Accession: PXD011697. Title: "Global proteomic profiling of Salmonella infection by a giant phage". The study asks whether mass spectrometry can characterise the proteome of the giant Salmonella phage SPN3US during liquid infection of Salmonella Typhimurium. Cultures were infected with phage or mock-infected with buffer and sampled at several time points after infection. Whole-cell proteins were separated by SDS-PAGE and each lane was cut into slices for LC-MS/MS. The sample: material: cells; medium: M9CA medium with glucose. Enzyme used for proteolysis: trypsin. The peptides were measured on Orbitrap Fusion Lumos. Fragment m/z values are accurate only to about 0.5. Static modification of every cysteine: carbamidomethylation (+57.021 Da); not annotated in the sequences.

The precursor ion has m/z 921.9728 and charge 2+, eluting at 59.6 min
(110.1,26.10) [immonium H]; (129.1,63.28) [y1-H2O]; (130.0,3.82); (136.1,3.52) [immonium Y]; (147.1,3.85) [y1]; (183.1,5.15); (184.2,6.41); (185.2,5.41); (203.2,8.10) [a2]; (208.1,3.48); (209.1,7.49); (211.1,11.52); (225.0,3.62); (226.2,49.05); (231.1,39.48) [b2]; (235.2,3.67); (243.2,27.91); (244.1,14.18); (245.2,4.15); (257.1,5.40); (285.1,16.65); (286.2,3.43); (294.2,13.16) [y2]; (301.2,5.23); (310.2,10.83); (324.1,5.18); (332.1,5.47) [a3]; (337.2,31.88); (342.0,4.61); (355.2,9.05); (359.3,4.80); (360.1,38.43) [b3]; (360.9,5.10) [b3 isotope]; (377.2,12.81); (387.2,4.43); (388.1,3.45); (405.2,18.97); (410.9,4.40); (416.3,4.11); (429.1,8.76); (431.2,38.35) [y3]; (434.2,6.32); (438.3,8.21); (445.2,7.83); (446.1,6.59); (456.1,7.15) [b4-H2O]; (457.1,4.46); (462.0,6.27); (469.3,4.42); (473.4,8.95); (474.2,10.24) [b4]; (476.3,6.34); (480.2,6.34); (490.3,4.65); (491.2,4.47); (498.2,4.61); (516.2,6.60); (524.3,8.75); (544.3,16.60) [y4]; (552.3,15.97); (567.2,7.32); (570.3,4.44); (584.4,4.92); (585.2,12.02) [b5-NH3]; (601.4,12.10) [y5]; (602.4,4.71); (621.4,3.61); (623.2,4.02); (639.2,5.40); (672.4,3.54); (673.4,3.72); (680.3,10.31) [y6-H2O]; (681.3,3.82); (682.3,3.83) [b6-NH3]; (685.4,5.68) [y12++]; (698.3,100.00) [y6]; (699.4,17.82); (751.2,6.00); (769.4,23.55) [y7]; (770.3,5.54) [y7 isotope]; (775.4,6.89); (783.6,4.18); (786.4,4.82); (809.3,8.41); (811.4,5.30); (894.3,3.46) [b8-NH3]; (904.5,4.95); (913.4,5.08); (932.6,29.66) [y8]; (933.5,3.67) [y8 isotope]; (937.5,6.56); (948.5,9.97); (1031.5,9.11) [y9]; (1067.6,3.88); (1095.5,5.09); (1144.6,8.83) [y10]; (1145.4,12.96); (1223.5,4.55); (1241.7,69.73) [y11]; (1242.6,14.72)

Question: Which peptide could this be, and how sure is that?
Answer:
1. DDENKPLVYAPGLHFK	99%